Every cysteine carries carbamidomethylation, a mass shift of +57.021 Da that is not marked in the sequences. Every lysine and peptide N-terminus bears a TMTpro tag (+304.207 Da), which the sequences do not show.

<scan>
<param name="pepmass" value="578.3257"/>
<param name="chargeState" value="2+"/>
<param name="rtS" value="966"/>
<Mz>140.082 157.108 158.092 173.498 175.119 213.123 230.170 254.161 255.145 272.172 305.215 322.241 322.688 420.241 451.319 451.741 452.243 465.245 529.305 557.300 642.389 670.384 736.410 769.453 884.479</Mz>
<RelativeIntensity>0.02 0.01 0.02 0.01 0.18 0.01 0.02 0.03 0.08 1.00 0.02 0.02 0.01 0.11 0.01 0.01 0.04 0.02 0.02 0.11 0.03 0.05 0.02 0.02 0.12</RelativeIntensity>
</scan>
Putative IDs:
#1 DHIVDPR (confidence 99%)
Molecular formula: C44[13C]7H83N13[15N]2O15; Calculated mass: 1154.6369 Da; From protein: Neurofascin (Nfasc, P97685); Taxon: Rattus norvegicus; Neutral mass: 1154.637 Da; Order taken from the database: none
Peak annotations: y1-H2O+ = 157.108, y1-NH3+ = 158.092, y1+ = 175.119, y2-H2O+ = 254.161, y2-NH3+ = 255.145, y2+ = 272.172, intact tag = 305.215, b1+ = 420.241, int(HIVD) = 465.245, a2+ = 529.305, b2+ = 557.300, a3+ = 642.389, b3+ = 670.384, y6+ = 736.410, b4+ = 769.453, b5+ = 884.479

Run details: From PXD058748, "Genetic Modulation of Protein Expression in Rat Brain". Sample source (organism): Rattus norvegicus. Digested with trypsin. The measurements used Orbitrap Fusion as the mass spectrometer and HCD for fragmentation.